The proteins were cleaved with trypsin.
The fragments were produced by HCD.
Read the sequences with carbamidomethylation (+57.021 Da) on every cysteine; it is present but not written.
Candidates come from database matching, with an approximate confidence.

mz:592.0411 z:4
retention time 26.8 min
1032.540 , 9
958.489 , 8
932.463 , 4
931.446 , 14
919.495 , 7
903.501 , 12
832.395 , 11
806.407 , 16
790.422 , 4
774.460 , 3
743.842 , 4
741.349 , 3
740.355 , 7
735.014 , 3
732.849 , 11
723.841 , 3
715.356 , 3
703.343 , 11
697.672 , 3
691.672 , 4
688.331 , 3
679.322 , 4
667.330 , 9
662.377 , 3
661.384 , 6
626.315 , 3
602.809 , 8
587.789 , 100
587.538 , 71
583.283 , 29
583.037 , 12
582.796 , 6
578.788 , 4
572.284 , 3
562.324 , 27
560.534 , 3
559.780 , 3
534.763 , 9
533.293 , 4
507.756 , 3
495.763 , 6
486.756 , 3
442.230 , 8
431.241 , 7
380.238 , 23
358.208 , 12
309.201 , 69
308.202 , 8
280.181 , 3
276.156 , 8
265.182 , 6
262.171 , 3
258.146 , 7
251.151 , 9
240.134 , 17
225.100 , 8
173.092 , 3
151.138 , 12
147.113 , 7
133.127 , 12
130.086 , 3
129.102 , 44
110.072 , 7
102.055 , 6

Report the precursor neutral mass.
M = (m/z − 1.00728) × 4 = 2364.135 Da.

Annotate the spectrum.
147.113 (y1+), 276.156 (y2+), 533.293 (y4+), 661.384 (y5+), 431.241 (y7++), 495.763 (y8++), 602.809 (y10++), 667.330 (y11++), 732.849 (y12++), 703.343 (y17+++), 559.780 (y18++++), 258.146 (b2+), 688.331 (b11++), 740.355 (b18+++), 129.102 (y1-H2O+), 130.086 (y1-NH3+), 486.756 (y8-H2O++), 723.841 (y12-H2O++), 240.134 (b2-H2O+), 626.315 (b5-H2O+), 442.230 (b7-H2O++), 507.756 (b8-H2O++), 679.322 (b11-H2O++), 743.842 (b12-H2O++), 102.055 (a1+), 587.538 (precursor-H2O++++), 587.789 (precursor-NH3++++)

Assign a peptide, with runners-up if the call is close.
EKKEEEKMEVDEAEKKEEK - secure